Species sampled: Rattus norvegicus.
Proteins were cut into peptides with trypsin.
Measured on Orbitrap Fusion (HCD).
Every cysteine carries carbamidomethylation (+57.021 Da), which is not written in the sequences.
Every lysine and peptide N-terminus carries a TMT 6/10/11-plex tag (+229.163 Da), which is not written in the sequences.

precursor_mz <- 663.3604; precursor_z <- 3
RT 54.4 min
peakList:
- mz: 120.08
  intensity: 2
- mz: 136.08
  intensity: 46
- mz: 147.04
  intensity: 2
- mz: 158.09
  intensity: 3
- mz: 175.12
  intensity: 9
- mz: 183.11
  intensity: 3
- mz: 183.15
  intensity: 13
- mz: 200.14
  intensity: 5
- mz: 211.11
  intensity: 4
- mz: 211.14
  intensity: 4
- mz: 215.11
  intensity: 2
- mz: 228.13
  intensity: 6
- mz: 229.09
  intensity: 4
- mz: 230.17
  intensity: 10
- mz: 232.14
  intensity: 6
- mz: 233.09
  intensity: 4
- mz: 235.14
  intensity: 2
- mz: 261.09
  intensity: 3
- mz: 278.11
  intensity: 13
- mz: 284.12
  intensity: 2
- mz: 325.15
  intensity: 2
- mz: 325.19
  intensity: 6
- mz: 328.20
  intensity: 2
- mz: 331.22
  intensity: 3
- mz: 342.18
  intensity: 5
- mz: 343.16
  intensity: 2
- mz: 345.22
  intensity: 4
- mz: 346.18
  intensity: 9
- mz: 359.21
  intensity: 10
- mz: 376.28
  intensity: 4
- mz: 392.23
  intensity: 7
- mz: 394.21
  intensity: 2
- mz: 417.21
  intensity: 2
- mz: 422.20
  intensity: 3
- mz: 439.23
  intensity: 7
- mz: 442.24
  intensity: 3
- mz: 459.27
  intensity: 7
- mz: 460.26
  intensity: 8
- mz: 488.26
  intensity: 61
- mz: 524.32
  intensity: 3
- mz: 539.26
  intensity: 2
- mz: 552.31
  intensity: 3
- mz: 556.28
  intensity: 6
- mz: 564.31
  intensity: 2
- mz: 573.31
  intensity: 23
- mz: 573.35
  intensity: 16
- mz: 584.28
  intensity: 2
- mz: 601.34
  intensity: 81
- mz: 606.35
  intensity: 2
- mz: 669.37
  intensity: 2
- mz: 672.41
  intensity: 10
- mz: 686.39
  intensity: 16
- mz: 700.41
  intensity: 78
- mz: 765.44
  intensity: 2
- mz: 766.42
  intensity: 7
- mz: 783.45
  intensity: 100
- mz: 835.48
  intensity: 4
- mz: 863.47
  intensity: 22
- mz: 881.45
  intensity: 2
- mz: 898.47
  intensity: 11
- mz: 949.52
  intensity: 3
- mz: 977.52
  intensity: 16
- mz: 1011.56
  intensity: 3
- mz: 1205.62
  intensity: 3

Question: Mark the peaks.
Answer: y1 +R = 175.12 | y2 +G = 232.14 | y3 +L = 345.22 | y4 +N = 459.27 | y5 +N = 573.31 | y6 +L = 686.39 | y7 +P = 783.45 | y7^2 = 392.23 | y8 +D = 898.47 | y9 +L = 1011.56 | b1 +E = 359.21 | b2 +E = 488.26 | b3 +I = 601.34 | b4 +V = 700.41 | b5 +Y = 863.47 | b6 +N = 977.52 | b8 +LD = 1205.62 | y1-17 = 158.09 | y2-17 = 215.11 | y3-17 = 328.20 | y4-17 = 442.24 | y5-17 = 556.28 | y6-17 = 669.37 | y7-17 = 766.42 | y8-17 = 881.45 | a1 = 331.22 | a2 = 460.26 | a3 = 573.35 | a4 = 672.41 | a5 = 835.48 | a6 = 949.52 | PL-28 internal = 183.15 | NL-28 internal = 200.14 | PL internal = 211.14 | NL internal = 228.13 | NN internal = 229.09 | YN internal = 278.11 | PLN internal = 325.19 | LNN internal = 342.18 | NLD internal = 343.16 | PLNN internal = 439.23 | PLNNL internal = 552.31 | imm. Y = 136.08 | cleaved tag = 230.17

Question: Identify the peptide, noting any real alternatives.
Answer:
  EEIVYNLDPLNNLGR: 0.99

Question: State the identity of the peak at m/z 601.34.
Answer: m/z 601.34, ion b3, the first 3 residues (EEI), charge 1+.

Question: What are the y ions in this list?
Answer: y1, y2, y3, y4, y5, y6, y7, y8 and y9.

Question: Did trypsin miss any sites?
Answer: No site was missed.

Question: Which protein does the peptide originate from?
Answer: Complement C4 (C4, P08649), residues 937 to 951; number of other genes with the same peptide: 2.